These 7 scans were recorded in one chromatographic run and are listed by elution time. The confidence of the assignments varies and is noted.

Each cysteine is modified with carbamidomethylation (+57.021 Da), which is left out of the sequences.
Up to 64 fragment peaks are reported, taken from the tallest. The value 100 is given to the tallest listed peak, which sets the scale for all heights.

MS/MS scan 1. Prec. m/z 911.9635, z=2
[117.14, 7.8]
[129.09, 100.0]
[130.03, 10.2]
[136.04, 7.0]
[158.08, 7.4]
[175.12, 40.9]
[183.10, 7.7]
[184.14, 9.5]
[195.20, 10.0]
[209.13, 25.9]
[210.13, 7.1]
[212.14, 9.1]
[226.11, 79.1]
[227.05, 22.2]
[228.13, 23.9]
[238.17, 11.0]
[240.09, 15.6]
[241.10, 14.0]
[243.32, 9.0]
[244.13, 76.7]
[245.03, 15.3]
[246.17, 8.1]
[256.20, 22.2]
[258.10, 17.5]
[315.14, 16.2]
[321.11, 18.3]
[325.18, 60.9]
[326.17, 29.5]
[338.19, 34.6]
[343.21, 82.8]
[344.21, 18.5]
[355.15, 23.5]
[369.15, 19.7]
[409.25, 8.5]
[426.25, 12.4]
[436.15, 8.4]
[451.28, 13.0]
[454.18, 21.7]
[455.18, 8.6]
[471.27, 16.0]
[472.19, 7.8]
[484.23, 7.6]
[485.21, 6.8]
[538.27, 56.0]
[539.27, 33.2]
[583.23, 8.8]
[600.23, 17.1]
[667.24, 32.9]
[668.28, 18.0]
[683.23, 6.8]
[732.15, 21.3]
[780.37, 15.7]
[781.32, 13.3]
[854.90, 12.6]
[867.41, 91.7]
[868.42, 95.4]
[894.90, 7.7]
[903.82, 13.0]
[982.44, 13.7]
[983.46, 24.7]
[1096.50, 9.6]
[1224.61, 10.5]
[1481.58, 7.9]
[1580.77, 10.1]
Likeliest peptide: RWRSAAEVSYEEALR (confidence 0.90)
PTMs: none
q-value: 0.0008
Stretches of unproven order: R1-W2, R3-E7, Y10-L14
Explained peaks:
[117.14, 7.8] "n/a"
[129.09, 100.0] "a1"
[130.03, 10.2] "n/a"
[136.04, 7.0] "imm(Y)"
[158.08, 7.4] "y1-NH3"
[175.12, 40.9] "y1"
[183.10, 7.7] "n/a"
[184.14, 9.5] "n/a"
[195.20, 10.0] "n/a"
[209.13, 25.9] "n/a"
[210.13, 7.1] "n/a"
[212.14, 9.1] "n/a"
[226.11, 79.1] "n/a"
[227.05, 22.2] "n/a"
[228.13, 23.9] "n/a"
[238.17, 11.0] "n/a"
[240.09, 15.6] "n/a"
[241.10, 14.0] "n/a"
[243.32, 9.0] "n/a"
[244.13, 76.7] "n/a"
[245.03, 15.3] "n/a"
[246.17, 8.1] "n/a"
[256.20, 22.2] "n/a"
[258.10, 17.5] "n/a"
[315.14, 16.2] "a2"
[321.11, 18.3] "n/a"
[325.18, 60.9] "b2-H2O"
[326.17, 29.5] "n/a"
[338.19, 34.6] "n/a"
[343.21, 82.8] "b2"
[344.21, 18.5] "n/a"
[355.15, 23.5] "n/a"
[369.15, 19.7] "n/a"
[409.25, 8.5] "n/a"
[426.25, 12.4] "n/a"
[436.15, 8.4] "n/a"
[451.28, 13.0] "n/a"
[454.18, 21.7] "n/a"
[455.18, 8.6] "n/a"
[471.27, 16.0] "a3 or y4-NH3"
[472.19, 7.8] "n/a"
[484.23, 7.6] "y8++"
[485.21, 6.8] "n/a"
[538.27, 56.0] "n/a"
[539.27, 33.2] "n/a"
[583.23, 8.8] "n/a"
[600.23, 17.1] "y5-NH3"
[667.24, 32.9] "n/a"
[668.28, 18.0] "n/a"
[683.23, 6.8] "n/a"
[732.15, 21.3] "n/a"
[780.37, 15.7] "y6"
[781.32, 13.3] "n/a"
[854.90, 12.6] "n/a"
[867.41, 91.7] "y7"
[868.42, 95.4] "n/a"
[894.90, 7.7] "n/a"
[903.82, 13.0] "n/a"
[982.44, 13.7] "n/a"
[983.46, 24.7] "n/a"
[1096.50, 9.6] "n/a"
[1224.61, 10.5] "n/a"
[1481.58, 7.9] "n/a"
[1580.77, 10.1] "n/a"

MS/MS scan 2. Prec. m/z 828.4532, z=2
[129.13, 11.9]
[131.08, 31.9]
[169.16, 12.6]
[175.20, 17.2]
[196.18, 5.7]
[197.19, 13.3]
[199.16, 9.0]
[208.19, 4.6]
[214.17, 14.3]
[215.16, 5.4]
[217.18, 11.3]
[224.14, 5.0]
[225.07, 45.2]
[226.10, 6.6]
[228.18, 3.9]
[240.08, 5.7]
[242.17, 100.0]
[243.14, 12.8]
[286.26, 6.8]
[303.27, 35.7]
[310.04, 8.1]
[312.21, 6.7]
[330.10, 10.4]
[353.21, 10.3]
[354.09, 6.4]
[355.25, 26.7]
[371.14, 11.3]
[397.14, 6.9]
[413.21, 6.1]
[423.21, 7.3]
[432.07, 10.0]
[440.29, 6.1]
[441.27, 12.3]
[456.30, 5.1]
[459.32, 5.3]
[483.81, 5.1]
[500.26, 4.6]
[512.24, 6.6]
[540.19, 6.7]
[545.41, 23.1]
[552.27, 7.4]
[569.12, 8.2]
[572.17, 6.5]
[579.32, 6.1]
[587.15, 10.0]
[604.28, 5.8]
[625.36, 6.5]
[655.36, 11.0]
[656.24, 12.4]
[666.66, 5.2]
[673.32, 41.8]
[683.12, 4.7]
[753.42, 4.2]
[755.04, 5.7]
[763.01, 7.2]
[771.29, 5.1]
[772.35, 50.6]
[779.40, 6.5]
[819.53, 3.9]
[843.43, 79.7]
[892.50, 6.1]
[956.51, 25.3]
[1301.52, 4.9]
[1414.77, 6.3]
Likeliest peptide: IQLESELAVQLEQR (confidence 0.99)
PTMs: none
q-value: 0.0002
Stretches of unproven order: I1-Q2, S5-E6
Explained peaks:
[129.13, 11.9] "n/a"
[131.08, 31.9] "n/a"
[169.16, 12.6] "n/a"
[175.20, 17.2] "y1"
[196.18, 5.7] "n/a"
[197.19, 13.3] "n/a"
[199.16, 9.0] "n/a"
[208.19, 4.6] "n/a"
[214.17, 14.3] "a2"
[215.16, 5.4] "n/a"
[217.18, 11.3] "n/a"
[224.14, 5.0] "b2-H2O"
[225.07, 45.2] "b2-NH3"
[226.10, 6.6] "n/a"
[228.18, 3.9] "n/a"
[240.08, 5.7] "n/a"
[242.17, 100.0] "b2"
[243.14, 12.8] "n/a"
[286.26, 6.8] "n/a"
[303.27, 35.7] "y2"
[310.04, 8.1] "n/a"
[312.21, 6.7] "n/a"
[330.10, 10.4] "n/a"
[353.21, 10.3] "n/a"
[354.09, 6.4] "n/a"
[355.25, 26.7] "b3"
[371.14, 11.3] "n/a"
[397.14, 6.9] "n/a"
[413.21, 6.1] "y7-H2O++"
[423.21, 7.3] "n/a"
[432.07, 10.0] "y3"
[440.29, 6.1] "n/a"
[441.27, 12.3] "n/a"
[456.30, 5.1] "a4"
[459.32, 5.3] "n/a"
[483.81, 5.1] "n/a"
[500.26, 4.6] "n/a"
[512.24, 6.6] "n/a"
[540.19, 6.7] "n/a"
[545.41, 23.1] "y4"
[552.27, 7.4] "n/a"
[569.12, 8.2] "n/a"
[572.17, 6.5] "n/a"
[579.32, 6.1] "n/a"
[587.15, 10.0] "y10++"
[604.28, 5.8] "n/a"
[625.36, 6.5] "n/a"
[655.36, 11.0] "y5-H2O"
[656.24, 12.4] "y5-NH3"
[666.66, 5.2] "n/a"
[673.32, 41.8] "y5"
[683.12, 4.7] "n/a"
[753.42, 4.2] "n/a"
[755.04, 5.7] "n/a"
[763.01, 7.2] "n/a"
[771.29, 5.1] "n/a"
[772.35, 50.6] "y6"
[779.40, 6.5] "n/a"
[819.53, 3.9] "precursor-H2O++"
[843.43, 79.7] "y7"
[892.50, 6.1] "n/a"
[956.51, 25.3] "y8"
[1301.52, 4.9] "y11"
[1414.77, 6.3] "y12"

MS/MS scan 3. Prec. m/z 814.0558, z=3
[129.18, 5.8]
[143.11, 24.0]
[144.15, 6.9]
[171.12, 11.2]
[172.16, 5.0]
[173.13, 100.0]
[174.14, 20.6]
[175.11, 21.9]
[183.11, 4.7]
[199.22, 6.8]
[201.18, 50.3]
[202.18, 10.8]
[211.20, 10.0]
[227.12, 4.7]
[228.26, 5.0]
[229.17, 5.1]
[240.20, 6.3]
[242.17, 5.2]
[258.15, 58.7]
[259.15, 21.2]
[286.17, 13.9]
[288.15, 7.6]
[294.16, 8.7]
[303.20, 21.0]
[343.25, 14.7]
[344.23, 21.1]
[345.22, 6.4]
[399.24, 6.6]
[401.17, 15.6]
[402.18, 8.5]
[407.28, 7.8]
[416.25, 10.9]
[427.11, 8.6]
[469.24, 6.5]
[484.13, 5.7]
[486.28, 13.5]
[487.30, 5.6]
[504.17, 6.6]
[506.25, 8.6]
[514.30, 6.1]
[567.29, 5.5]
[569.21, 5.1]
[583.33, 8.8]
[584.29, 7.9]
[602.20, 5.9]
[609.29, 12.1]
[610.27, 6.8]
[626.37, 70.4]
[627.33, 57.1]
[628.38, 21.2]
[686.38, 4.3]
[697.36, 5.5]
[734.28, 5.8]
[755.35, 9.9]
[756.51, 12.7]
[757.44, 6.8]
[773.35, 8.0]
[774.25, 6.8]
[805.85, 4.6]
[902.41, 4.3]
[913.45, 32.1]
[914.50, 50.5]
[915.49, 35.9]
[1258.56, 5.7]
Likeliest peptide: ASEISLDDEELAQHPATTEDIR (confidence 0.75); alternatively ASLAGSDGGGGGGSARSSGISLGYDQR (confidence 0.05); alternatively another sequence or form (confidence 0.20)
Different peptides fit this precursor.
Explained peaks for the leading candidate:
[129.18, 5.8] "n/a"
[143.11, 24.0] "n/a"
[144.15, 6.9] "n/a"
[171.12, 11.2] "n/a"
[172.16, 5.0] "n/a"
[173.13, 100.0] "n/a"
[174.14, 20.6] "n/a"
[175.11, 21.9] "y1"
[183.11, 4.7] "n/a"
[199.22, 6.8] "n/a"
[201.18, 50.3] "b4++"
[202.18, 10.8] "n/a"
[211.20, 10.0] "n/a"
[227.12, 4.7] "n/a"
[228.26, 5.0] "n/a"
[229.17, 5.1] "n/a"
[240.20, 6.3] "n/a"
[242.17, 5.2] "n/a"
[258.15, 58.7] "n/a"
[259.15, 21.2] "n/a"
[286.17, 13.9] "n/a"
[288.15, 7.6] "n/a"
[294.16, 8.7] "n/a"
[303.20, 21.0] "n/a"
[343.25, 14.7] "n/a"
[344.23, 21.1] "n/a"
[345.22, 6.4] "n/a"
[399.24, 6.6] "n/a"
[401.17, 15.6] "b4"
[402.18, 8.5] "n/a"
[407.28, 7.8] "n/a"
[416.25, 10.9] "b8++"
[427.11, 8.6] "n/a"
[469.24, 6.5] "n/a"
[484.13, 5.7] "n/a"
[486.28, 13.5] "n/a"
[487.30, 5.6] "n/a"
[504.17, 6.6] "n/a"
[506.25, 8.6] "n/a"
[514.30, 6.1] "y4-H2O"
[567.29, 5.5] "n/a"
[569.21, 5.1] "n/a"
[583.33, 8.8] "b6-H2O"
[584.29, 7.9] "n/a"
[602.20, 5.9] "n/a"
[609.29, 12.1] "n/a"
[610.27, 6.8] "n/a"
[626.37, 70.4] "n/a"
[627.33, 57.1] "n/a"
[628.38, 21.2] "n/a"
[686.38, 4.3] "n/a"
[697.36, 5.5] "n/a"
[734.28, 5.8] "y6"
[755.35, 9.9] "n/a"
[756.51, 12.7] "n/a"
[757.44, 6.8] "n/a"
[773.35, 8.0] "n/a"
[774.25, 6.8] "n/a"
[805.85, 4.6] "n/a"
[902.41, 4.3] "y8"
[913.45, 32.1] "n/a"
[914.50, 50.5] "n/a"
[915.49, 35.9] "n/a"
[1258.56, 5.7] "n/a"

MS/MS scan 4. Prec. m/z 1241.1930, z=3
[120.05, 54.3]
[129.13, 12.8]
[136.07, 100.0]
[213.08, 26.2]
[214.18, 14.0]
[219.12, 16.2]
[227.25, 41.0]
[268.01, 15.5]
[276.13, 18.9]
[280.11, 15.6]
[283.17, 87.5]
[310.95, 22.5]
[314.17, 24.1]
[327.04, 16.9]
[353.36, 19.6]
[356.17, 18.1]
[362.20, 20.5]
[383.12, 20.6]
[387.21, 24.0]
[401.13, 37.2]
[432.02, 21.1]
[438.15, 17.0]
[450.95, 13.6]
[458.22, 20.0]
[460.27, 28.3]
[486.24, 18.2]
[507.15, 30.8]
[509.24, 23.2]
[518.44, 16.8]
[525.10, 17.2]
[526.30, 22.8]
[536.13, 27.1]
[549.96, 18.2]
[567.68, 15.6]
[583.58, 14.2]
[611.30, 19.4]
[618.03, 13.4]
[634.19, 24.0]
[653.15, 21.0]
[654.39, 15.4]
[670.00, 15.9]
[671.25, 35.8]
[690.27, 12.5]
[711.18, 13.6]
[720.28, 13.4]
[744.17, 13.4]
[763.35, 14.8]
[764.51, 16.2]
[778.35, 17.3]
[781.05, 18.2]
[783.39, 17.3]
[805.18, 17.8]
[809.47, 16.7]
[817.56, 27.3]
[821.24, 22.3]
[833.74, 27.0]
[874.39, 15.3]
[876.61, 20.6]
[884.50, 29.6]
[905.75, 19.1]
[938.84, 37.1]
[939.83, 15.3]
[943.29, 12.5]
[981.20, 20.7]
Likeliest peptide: FYPDTSFQEDEDYRDFEYSGPPPSAM(ox)MNLEK (confidence 0.75); alternatively FYPDTSFQEDEDYRDFEYSGPPPSAMM(ox)NLEK (confidence 0.15)
The fragments leave the site open.
Explained peaks for the leading candidate:
[120.05, 54.3] "imm(F)"
[129.13, 12.8] "y1-H2O"
[136.07, 100.0] "imm(Y)"
[213.08, 26.2] "n/a"
[214.18, 14.0] "n/a"
[219.12, 16.2] "n/a"
[227.25, 41.0] "n/a"
[268.01, 15.5] "n/a"
[276.13, 18.9] "y2"
[280.11, 15.6] "n/a"
[283.17, 87.5] "a2"
[310.95, 22.5] "b2"
[314.17, 24.1] "n/a"
[327.04, 16.9] "n/a"
[353.36, 19.6] "n/a"
[356.17, 18.1] "n/a"
[362.20, 20.5] "n/a"
[383.12, 20.6] "n/a"
[387.21, 24.0] "n/a"
[401.13, 37.2] "n/a"
[432.02, 21.1] "n/a"
[438.15, 17.0] "n/a"
[450.95, 13.6] "n/a"
[458.22, 20.0] "n/a"
[460.27, 28.3] "n/a"
[486.24, 18.2] "y4-NH3"
[507.15, 30.8] "n/a"
[509.24, 23.2] "n/a"
[518.44, 16.8] "n/a"
[525.10, 17.2] "n/a"
[526.30, 22.8] "n/a"
[536.13, 27.1] "n/a"
[549.96, 18.2] "n/a"
[567.68, 15.6] "n/a"
[583.58, 14.2] "n/a"
[611.30, 19.4] "n/a"
[618.03, 13.4] "n/a"
[634.19, 24.0] "y5"
[653.15, 21.0] "n/a"
[654.39, 15.4] "n/a"
[670.00, 15.9] "n/a"
[671.25, 35.8] "n/a"
[690.27, 12.5] "n/a"
[711.18, 13.6] "b6"
[720.28, 13.4] "n/a"
[744.17, 13.4] "n/a"
[763.35, 14.8] "y6-H2O"
[764.51, 16.2] "n/a"
[778.35, 17.3] "n/a"
[781.05, 18.2] "n/a"
[783.39, 17.3] "n/a"
[805.18, 17.8] "n/a"
[809.47, 16.7] "n/a"
[817.56, 27.3] "n/a"
[821.24, 22.3] "n/a"
[833.74, 27.0] "y15++"
[874.39, 15.3] "n/a"
[876.61, 20.6] "n/a"
[884.50, 29.6] "n/a"
[905.75, 19.1] "n/a"
[938.84, 37.1] "n/a"
[939.83, 15.3] "n/a"
[943.29, 12.5] "n/a"
[981.20, 20.7] "n/a"

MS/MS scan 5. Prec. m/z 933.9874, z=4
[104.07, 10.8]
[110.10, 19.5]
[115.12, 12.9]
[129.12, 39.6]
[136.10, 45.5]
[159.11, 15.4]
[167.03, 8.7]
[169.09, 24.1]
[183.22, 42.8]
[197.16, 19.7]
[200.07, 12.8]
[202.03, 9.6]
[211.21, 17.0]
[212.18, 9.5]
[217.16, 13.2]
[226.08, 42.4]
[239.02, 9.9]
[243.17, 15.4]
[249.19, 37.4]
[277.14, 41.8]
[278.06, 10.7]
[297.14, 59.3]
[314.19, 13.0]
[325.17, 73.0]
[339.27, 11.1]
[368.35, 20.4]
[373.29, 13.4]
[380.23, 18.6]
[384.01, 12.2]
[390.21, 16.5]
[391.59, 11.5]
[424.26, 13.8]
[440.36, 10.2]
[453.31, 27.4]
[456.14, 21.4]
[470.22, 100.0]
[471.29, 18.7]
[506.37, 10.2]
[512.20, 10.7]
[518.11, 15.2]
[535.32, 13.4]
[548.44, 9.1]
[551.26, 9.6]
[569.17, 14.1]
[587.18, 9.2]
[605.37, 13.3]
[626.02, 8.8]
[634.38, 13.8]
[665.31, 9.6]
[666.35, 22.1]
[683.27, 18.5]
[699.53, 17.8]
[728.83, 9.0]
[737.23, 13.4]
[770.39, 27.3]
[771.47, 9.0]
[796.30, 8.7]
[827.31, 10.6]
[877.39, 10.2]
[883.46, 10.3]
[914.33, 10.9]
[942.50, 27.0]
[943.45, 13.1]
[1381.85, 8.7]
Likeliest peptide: LYLEKPVVPLNMMLPQAALETHCSNISNVPPTR (confidence 0.90)
PTMs: only the fixed ones
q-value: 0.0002
Stretches of unproven order: L1-Y2, E4-V8, P9-M12, M13-N25, P30-R33
Explained peaks:
[104.07, 10.8] "imm(M)"
[110.10, 19.5] "imm(H)"
[115.12, 12.9] "n/a"
[129.12, 39.6] "n/a"
[136.10, 45.5] "imm(Y)"
[159.11, 15.4] "n/a"
[167.03, 8.7] "n/a"
[169.09, 24.1] "n/a"
[183.22, 42.8] "n/a"
[197.16, 19.7] "n/a"
[200.07, 12.8] "n/a"
[202.03, 9.6] "n/a"
[211.21, 17.0] "n/a"
[212.18, 9.5] "n/a"
[217.16, 13.2] "n/a"
[226.08, 42.4] "n/a"
[239.02, 9.9] "n/a"
[243.17, 15.4] "n/a"
[249.19, 37.4] "a2"
[277.14, 41.8] "b2"
[278.06, 10.7] "n/a"
[297.14, 59.3] "n/a"
[314.19, 13.0] "n/a"
[325.17, 73.0] "n/a"
[339.27, 11.1] "n/a"
[368.35, 20.4] "n/a"
[373.29, 13.4] "n/a"
[380.23, 18.6] "n/a"
[384.01, 12.2] "n/a"
[390.21, 16.5] "b3"
[391.59, 11.5] "n/a"
[424.26, 13.8] "n/a"
[440.36, 10.2] "n/a"
[453.31, 27.4] "n/a"
[456.14, 21.4] "n/a"
[470.22, 100.0] "y4"
[471.29, 18.7] "y4 iso1"
[506.37, 10.2] "n/a"
[512.20, 10.7] "n/a"
[518.11, 15.2] "n/a"
[535.32, 13.4] "n/a"
[548.44, 9.1] "n/a"
[551.26, 9.6] "y5-H2O"
[569.17, 14.1] "y5"
[587.18, 9.2] "n/a"
[605.37, 13.3] "n/a"
[626.02, 8.8] "n/a"
[634.38, 13.8] "n/a"
[665.31, 9.6] "y6-H2O"
[666.35, 22.1] "y6-NH3"
[683.27, 18.5] "y6"
[699.53, 17.8] "b12++"
[728.83, 9.0] "n/a"
[737.23, 13.4] "n/a"
[770.39, 27.3] "y7"
[771.47, 9.0] "y7 iso1"
[796.30, 8.7] "n/a"
[827.31, 10.6] "n/a"
[877.39, 10.2] "n/a"
[883.46, 10.3] "y8"
[914.33, 10.9] "n/a"
[942.50, 27.0] "b8"
[943.45, 13.1] "b8 iso1"
[1381.85, 8.7] "n/a"

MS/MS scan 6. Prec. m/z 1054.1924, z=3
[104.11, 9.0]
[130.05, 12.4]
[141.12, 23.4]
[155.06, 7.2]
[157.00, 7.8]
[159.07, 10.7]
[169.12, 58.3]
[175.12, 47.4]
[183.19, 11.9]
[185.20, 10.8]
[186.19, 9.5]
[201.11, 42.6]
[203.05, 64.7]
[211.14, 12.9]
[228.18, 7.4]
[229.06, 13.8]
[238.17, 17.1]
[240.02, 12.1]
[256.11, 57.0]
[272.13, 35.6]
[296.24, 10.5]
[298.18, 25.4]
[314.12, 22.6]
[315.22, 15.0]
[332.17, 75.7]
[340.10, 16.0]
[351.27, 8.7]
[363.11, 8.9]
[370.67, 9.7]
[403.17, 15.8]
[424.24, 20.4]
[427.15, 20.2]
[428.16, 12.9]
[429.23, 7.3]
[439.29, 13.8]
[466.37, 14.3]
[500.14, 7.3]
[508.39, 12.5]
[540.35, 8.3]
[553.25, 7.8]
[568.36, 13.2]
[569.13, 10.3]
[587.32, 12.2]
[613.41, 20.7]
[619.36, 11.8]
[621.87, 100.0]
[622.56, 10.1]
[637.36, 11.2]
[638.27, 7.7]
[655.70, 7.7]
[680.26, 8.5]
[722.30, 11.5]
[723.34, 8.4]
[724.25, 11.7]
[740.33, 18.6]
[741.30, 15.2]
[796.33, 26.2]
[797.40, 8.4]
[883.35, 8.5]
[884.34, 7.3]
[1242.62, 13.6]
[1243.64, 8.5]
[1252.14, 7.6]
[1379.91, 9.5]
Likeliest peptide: MAEAPASPAPLSPLEVELDPEFEPQSRPR (confidence 0.45); alternatively MAEAPASPAPISPLEVELDPEFEPQSRPR (confidence 0.45)
I/L variants: identical fragment masses.
Explained peaks for the leading candidate:
[104.11, 9.0] "imm(M)"
[130.05, 12.4] "n/a"
[141.12, 23.4] "n/a"
[155.06, 7.2] "n/a"
[157.00, 7.8] "y1-H2O"
[159.07, 10.7] "n/a"
[169.12, 58.3] "n/a"
[175.12, 47.4] "y1"
[183.19, 11.9] "n/a"
[185.20, 10.8] "n/a"
[186.19, 9.5] "n/a"
[201.11, 42.6] "n/a"
[203.05, 64.7] "b2"
[211.14, 12.9] "n/a"
[228.18, 7.4] "n/a"
[229.06, 13.8] "n/a"
[238.17, 17.1] "n/a"
[240.02, 12.1] "n/a"
[256.11, 57.0] "n/a"
[272.13, 35.6] "y2"
[296.24, 10.5] "n/a"
[298.18, 25.4] "n/a"
[314.12, 22.6] "b3-H2O"
[315.22, 15.0] "n/a"
[332.17, 75.7] "b3"
[340.10, 16.0] "n/a"
[351.27, 8.7] "n/a"
[363.11, 8.9] "n/a"
[370.67, 9.7] "y6++"
[403.17, 15.8] "b4"
[424.24, 20.4] "n/a"
[427.15, 20.2] "n/a"
[428.16, 12.9] "n/a"
[429.23, 7.3] "n/a"
[439.29, 13.8] "n/a"
[466.37, 14.3] "n/a"
[500.14, 7.3] "b5"
[508.39, 12.5] "n/a"
[540.35, 8.3] "n/a"
[553.25, 7.8] "b6-H2O"
[568.36, 13.2] "n/a"
[569.13, 10.3] "n/a"
[587.32, 12.2] "n/a"
[613.41, 20.7] "n/a"
[619.36, 11.8] "n/a"
[621.87, 100.0] "y10++"
[622.56, 10.1] "n/a"
[637.36, 11.2] "n/a"
[638.27, 7.7] "n/a"
[655.70, 7.7] "n/a"
[680.26, 8.5] "y17+++"
[722.30, 11.5] "n/a"
[723.34, 8.4] "n/a"
[724.25, 11.7] "n/a"
[740.33, 18.6] "y6"
[741.30, 15.2] "n/a"
[796.33, 26.2] "n/a"
[797.40, 8.4] "n/a"
[883.35, 8.5] "n/a"
[884.34, 7.3] "n/a"
[1242.62, 13.6] "y10"
[1243.64, 8.5] "y10 iso1"
[1252.14, 7.6] "y22++"
[1379.91, 9.5] "y25++"

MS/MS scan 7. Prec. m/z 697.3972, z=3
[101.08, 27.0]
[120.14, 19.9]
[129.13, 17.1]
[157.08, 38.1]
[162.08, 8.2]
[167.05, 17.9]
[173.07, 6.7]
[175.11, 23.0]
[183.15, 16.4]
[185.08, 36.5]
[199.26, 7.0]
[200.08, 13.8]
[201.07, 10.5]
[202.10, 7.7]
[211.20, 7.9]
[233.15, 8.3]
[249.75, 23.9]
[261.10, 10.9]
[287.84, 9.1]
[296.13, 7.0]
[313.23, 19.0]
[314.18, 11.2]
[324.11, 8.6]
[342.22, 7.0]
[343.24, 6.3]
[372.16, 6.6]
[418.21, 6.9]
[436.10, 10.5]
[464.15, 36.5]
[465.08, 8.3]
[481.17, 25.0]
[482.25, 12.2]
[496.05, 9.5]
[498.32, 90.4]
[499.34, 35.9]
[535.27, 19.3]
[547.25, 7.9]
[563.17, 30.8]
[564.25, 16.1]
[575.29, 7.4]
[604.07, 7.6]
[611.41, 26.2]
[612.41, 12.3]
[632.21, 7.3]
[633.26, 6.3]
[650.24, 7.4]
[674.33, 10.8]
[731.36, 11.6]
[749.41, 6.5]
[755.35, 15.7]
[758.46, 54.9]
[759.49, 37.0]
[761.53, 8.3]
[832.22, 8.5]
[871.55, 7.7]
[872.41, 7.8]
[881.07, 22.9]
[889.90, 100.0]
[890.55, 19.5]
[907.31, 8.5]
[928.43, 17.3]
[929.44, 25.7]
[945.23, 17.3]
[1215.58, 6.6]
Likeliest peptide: LSLLALPAPSPTTPGPHPPAR (confidence 0.99)
PTMs: none
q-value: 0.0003
Stretches of unproven order: L1-A5, P7-T12, P16-A20
Explained peaks:
[101.08, 27.0] "n/a"
[120.14, 19.9] "n/a"
[129.13, 17.1] "n/a"
[157.08, 38.1] "y1-H2O"
[162.08, 8.2] "n/a"
[167.05, 17.9] "n/a"
[173.07, 6.7] "a2"
[175.11, 23.0] "y1"
[183.15, 16.4] "b2-H2O"
[185.08, 36.5] "n/a"
[199.26, 7.0] "n/a"
[200.08, 13.8] "n/a"
[201.07, 10.5] "n/a"
[202.10, 7.7] "n/a"
[211.20, 7.9] "n/a"
[233.15, 8.3] "n/a"
[249.75, 23.9] "n/a"
[261.10, 10.9] "n/a"
[287.84, 9.1] "n/a"
[296.13, 7.0] "b3-H2O"
[313.23, 19.0] "n/a"
[314.18, 11.2] "n/a"
[324.11, 8.6] "n/a"
[342.22, 7.0] "n/a"
[343.24, 6.3] "n/a"
[372.16, 6.6] "n/a"
[418.21, 6.9] "n/a"
[436.10, 10.5] "n/a"
[464.15, 36.5] "n/a"
[465.08, 8.3] "n/a"
[481.17, 25.0] "n/a"
[482.25, 12.2] "n/a"
[496.05, 9.5] "n/a"
[498.32, 90.4] "b5"
[499.34, 35.9] "b5 iso1"
[535.27, 19.3] "n/a"
[547.25, 7.9] "n/a"
[563.17, 30.8] "n/a"
[564.25, 16.1] "n/a"
[575.29, 7.4] "n/a"
[604.07, 7.6] "n/a"
[611.41, 26.2] "b6"
[612.41, 12.3] "b6 iso1"
[632.21, 7.3] "b13++"
[633.26, 6.3] "n/a"
[650.24, 7.4] "n/a"
[674.33, 10.8] "y6"
[731.36, 11.6] "y7"
[749.41, 6.5] "n/a"
[755.35, 15.7] "n/a"
[758.46, 54.9] "n/a"
[759.49, 37.0] "n/a"
[761.53, 8.3] "b8-H2O"
[832.22, 8.5] "n/a"
[871.55, 7.7] "n/a"
[872.41, 7.8] "n/a"
[881.07, 22.9] "n/a"
[889.90, 100.0] "n/a"
[890.55, 19.5] "n/a"
[907.31, 8.5] "n/a"
[928.43, 17.3] "n/a"
[929.44, 25.7] "y9"
[945.23, 17.3] "n/a"
[1215.58, 6.6] "n/a"

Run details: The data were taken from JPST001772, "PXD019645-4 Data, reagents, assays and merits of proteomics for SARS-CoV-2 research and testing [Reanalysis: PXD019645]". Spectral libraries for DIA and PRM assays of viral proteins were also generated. Protease: trypsin. Which instrument? Orbitrap Fusion Lumos. MS2 resolution: low (0.5 m/z tolerance).